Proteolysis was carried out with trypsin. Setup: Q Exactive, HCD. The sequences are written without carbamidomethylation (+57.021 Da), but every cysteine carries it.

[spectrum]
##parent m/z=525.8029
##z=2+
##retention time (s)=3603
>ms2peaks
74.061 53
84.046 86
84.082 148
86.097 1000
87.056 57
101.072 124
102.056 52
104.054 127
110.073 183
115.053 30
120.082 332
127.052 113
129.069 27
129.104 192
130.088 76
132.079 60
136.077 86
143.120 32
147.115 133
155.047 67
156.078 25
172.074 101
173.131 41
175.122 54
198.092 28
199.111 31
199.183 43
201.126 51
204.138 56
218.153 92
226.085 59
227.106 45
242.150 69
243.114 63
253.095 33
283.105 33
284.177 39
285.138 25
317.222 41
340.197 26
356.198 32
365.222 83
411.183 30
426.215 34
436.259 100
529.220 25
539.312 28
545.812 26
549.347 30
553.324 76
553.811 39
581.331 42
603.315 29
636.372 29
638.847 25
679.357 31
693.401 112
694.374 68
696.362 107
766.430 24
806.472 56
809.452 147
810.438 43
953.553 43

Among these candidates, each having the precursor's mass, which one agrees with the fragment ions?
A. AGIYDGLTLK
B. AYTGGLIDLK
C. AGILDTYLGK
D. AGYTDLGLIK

Result: C, AGILDTYLGK.

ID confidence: 0.99
Fragment matches: 74.061: imm. T; 84.082: imm. K-NH3; 86.097: imm. L/I; 101.072: a2; 129.069: b2; 129.104: y1-H2O; 130.088: y1-NH3; 136.077: imm. Y; 147.115: y1; 204.138: y2; 242.150: b3; 317.222: y3; 581.331: y5; 696.362: y6; 809.452: y7